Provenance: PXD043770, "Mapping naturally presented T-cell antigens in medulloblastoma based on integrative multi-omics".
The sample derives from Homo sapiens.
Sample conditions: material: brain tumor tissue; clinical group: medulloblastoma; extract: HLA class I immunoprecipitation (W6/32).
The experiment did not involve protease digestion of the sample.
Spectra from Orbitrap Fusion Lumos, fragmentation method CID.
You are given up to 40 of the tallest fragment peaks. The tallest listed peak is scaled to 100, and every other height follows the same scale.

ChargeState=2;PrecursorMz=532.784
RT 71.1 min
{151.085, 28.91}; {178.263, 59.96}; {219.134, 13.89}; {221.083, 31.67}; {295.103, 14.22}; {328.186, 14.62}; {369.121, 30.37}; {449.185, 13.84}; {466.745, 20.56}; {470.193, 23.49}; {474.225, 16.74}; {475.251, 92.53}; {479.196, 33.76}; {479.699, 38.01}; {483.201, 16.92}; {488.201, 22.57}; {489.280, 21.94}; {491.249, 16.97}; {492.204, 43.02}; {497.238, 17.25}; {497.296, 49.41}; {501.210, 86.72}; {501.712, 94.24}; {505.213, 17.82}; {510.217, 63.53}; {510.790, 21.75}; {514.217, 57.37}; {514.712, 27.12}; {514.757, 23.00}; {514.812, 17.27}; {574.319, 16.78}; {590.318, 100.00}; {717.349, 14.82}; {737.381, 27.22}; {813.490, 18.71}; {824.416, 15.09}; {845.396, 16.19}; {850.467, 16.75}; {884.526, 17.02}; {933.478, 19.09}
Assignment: DVIYVNTQL (secure, 99%)
Intensity explained: 22%; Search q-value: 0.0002; Taxon: Homo sapiens; Precursor neutral mass: 1063.553 Da; Residues the ladder does not order: D1-V2, N6-L9
Ion assignments:
{151.085, 28.91} <?>; {178.263, 59.96} <?>; {219.134, 13.89} <?>; {221.083, 31.67} <?>; {295.103, 14.22} <?>; {328.186, 14.62} <b3+>; {369.121, 30.37} <?>; {449.185, 13.84} <?>; {466.745, 20.56} <?>; {470.193, 23.49} <?>; {474.225, 16.74} <?>; {475.251, 92.53} <y4+>; {479.196, 33.76} <?>; {479.699, 38.01} <?>; {483.201, 16.92} <?>; {488.201, 22.57} <?>; {489.280, 21.94} <?>; {491.249, 16.97} <b4+>; {492.204, 43.02} <?>; {497.238, 17.25} <?>; {497.296, 49.41} <?>; {501.210, 86.72} <?>; {501.712, 94.24} <?>; {505.213, 17.82} <?>; {510.217, 63.53} <?>; {510.790, 21.75} <?>; {514.217, 57.37} <?>; {514.712, 27.12} <?>; {514.757, 23.00} <?>; {514.812, 17.27} <?>; {574.319, 16.78} <y5+>; {590.318, 100.00} <b5+>; {717.349, 14.82} <?>; {737.381, 27.22} <y6+>; {813.490, 18.71} <?>; {824.416, 15.09} <?>; {845.396, 16.19} <?>; {850.467, 16.75} <y7+>; {884.526, 17.02} <?>; {933.478, 19.09} <?>